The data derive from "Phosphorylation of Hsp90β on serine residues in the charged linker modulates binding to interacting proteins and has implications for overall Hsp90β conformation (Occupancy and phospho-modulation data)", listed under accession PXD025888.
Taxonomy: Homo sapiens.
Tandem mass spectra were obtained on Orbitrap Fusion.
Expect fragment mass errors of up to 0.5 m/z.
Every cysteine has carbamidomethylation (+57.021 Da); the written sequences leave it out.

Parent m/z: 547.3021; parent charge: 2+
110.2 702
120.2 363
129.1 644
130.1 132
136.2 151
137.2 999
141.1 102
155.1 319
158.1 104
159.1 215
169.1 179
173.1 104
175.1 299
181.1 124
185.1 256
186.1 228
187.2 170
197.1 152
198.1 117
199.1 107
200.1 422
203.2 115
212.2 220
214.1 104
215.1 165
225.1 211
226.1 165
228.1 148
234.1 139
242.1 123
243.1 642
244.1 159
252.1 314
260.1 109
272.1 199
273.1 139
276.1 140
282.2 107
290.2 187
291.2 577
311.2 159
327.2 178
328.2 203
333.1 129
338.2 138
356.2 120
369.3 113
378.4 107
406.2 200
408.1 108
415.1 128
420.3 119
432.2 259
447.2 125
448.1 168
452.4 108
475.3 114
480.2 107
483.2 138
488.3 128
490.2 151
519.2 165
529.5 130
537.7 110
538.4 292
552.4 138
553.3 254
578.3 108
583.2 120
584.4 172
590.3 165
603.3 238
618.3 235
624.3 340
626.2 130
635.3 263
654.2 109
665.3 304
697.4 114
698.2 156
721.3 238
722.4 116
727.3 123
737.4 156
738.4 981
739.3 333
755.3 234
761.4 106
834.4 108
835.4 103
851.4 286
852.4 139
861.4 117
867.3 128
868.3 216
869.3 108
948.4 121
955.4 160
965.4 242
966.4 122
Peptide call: GANINAFDK(+8.01)K(+8.01) - 0.99
Mods: a heavy SILAC label on K9 and a heavy SILAC label on K10 | Monoisotopic mass: 1092.5899 Da | Error: -0.2 ppm | Bonds covered: 8 of 9 | Order not shown by the fragments: G1-A2
Identified fragments: imm F 120.2; b2 129.1; y1-H2O 137.2; y1 155.1; a3 215.1; b3-H2O 225.1; b3 243.1; y2 291.2; b4-H2O 338.2; b4 356.2; y3 406.2; p-H2O^2+ 538.4; y4 553.3; y5 624.3; y6 738.4; y6 isotope 739.3; y7 851.4; y7 isotope 852.4; y8-NH3 948.4; y8 965.4; y8 isotope 966.4